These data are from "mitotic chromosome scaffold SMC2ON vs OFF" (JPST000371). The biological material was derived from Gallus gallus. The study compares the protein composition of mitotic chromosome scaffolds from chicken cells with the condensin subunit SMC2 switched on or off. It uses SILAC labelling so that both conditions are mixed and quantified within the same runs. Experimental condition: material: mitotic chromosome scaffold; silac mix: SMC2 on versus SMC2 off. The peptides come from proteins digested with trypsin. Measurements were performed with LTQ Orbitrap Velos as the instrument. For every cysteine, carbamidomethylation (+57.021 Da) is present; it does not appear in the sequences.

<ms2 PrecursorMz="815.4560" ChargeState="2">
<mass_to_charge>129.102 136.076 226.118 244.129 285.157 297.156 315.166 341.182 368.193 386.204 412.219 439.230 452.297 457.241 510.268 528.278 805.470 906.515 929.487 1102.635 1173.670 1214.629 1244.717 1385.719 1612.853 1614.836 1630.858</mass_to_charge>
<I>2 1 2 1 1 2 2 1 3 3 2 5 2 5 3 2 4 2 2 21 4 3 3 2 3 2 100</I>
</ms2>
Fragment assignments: 452.297 y(4), 805.470 y(7), 906.515 y(8), 1102.635 y(10), 1173.670 y(11), 1244.717 y(12), 244.129 b(3), 315.166 b(4), 386.204 b(5), 457.241 b(6), 528.278 b(7), 226.118 b(3)-H2O, 297.156 b(4)-H2O, 368.193 b(5)-H2O, 439.230 b(6)-H2O, 510.268 b(7)-H2O, 285.157 int. AAAA
Candidate: AATAAAAPVTPQQPVTK[Label:13C(6)15N(2)] [99%]
Modifications: a heavy SILAC label on K17
Monoisotopic mass: 1628.8977 Da
Error: -0.2 ppm
Explained intensity: 35%
Source protein: High molecular mass nuclear antigen (O57580)
Position in protein: 436-452
Organism: Gallus gallus
Precursor neutral mass: 1628.897 Da